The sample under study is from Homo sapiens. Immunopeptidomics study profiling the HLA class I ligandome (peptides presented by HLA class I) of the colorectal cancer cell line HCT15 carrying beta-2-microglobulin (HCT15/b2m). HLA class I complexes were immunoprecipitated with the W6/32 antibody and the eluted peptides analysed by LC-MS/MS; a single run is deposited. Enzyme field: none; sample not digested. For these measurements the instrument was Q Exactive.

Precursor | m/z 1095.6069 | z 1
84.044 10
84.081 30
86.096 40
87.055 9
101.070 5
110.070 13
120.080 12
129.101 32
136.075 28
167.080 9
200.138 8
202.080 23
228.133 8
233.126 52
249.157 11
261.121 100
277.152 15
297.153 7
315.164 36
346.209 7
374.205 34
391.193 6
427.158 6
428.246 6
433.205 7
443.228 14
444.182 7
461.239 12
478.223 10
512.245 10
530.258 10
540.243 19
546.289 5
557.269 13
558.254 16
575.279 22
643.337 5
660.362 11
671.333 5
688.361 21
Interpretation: PYISNIYLI 0.99
PTMs: none
Molecular formula: C54H82N10O14
Calculated mass: 1094.6012 Da
Share of listed intensity explained: 74%
Species: Homo sapiens
Measured neutral mass: 1094.600 Da
Annotation:
| m/z | ion |
|---|---|
| 86.096 | immonium L/I |
| 87.055 | immonium N |
| 136.075 | immonium Y |
| 200.138 | internal-NI-CO |
| 202.080 | internal-SN |
| 228.133 | internal-NI |
| 233.126 | a2 |
| 249.157 | internal-YI-CO |
| 261.121 | b2 |
| 277.152 | internal-YI |
| 297.153 | internal-ISN-H2O |
| 315.164 | internal-ISN |
| 346.209 | a3 |
| 374.205 | b3 |
| 391.193 | internal-NIY |
| 428.246 | internal-ISNI |
| 443.228 | b4-H2O |
| 461.239 | b4 |
| 478.223 | internal-YISN |
| 557.269 | b5-H2O |
| 558.254 | b5-NH3 |
| 575.279 | b5 |
| 660.362 | a6 |
| 671.333 | b6-NH3 |
| 688.361 | b6 |